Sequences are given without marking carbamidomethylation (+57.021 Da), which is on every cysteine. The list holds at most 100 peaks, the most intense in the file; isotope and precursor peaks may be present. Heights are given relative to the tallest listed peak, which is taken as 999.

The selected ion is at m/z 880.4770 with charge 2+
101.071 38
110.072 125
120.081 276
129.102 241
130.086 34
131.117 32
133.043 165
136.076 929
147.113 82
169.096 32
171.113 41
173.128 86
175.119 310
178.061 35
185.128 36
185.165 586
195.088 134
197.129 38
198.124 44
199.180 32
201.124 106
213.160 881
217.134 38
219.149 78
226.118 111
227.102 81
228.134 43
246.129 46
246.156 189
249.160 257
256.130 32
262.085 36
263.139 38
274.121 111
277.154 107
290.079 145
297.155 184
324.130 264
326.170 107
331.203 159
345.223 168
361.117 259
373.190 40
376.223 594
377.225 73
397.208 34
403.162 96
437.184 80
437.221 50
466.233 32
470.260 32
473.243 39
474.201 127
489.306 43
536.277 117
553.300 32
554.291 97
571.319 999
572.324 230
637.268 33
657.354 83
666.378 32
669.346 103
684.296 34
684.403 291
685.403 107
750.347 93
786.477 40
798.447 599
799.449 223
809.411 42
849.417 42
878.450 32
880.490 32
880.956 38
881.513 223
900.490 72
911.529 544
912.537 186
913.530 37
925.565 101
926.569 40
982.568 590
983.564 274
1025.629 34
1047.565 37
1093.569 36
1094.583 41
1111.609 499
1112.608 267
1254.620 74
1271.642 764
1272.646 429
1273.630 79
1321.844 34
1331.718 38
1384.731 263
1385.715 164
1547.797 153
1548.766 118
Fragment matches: 175.119: y1 +R, 246.156: y2 +A, 345.223: y3 +V, 571.319: y5 +PE, 684.403: y6 +L, 798.447: y7 +N, 911.529: y8 +L, 982.568: y9 +A, 1111.609: y10 +E, 1271.642: y11 +C, 1384.731: y12 +L, 1547.797: y13 +Y, 213.160: b2 +LV, 376.223: b3 +Y, 489.306: b4 +L, 849.417: b7 +CEA, 554.291: y5-NH3, 1094.583: y10-NH3, 1254.620: y11-NH3, 185.165: a2, 171.113: int. VA, 185.128: int. AL, 227.102: int. PE, 228.134: int. LN, 249.160: int. YL-CO, 262.085: int. CE-CO, 263.139: int. VY, 274.121: int. LC, 277.154: int. YL, 290.079: int. CE, 326.170: int. PEV, 361.117: int. CEA, 397.208: int. PEVA, 403.162: int. LCE, 437.184: int. YLC, 474.201: int. LCEA, 133.043: imm(C(cam)), 136.076: imm(Y), 377.225: b3 iso1, 572.324: y5 iso1, 685.403: y6 iso1, 799.449: y7 iso1, 912.537: y8 iso1, 983.564: y9 iso1, 1112.608: y10 iso1, 1272.646: y11 iso1
Candidate sequences:
1. LVYLCEALNLPEVAR (0.99)
Modified residues: only the fixed ones
Mass error: +3.2 ppm
Organism: Homo sapiens
Order not shown by the fragments: L1-V2, P11-E12

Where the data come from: This sample is of Homo sapiens origin. Sample details: run type: fraction series; strain: MHCC97H; material: cells; health: hepatocellular carcinoma; method: Q Exactive, data-dependent LC-MS/MS. Fragmentation type: HCD.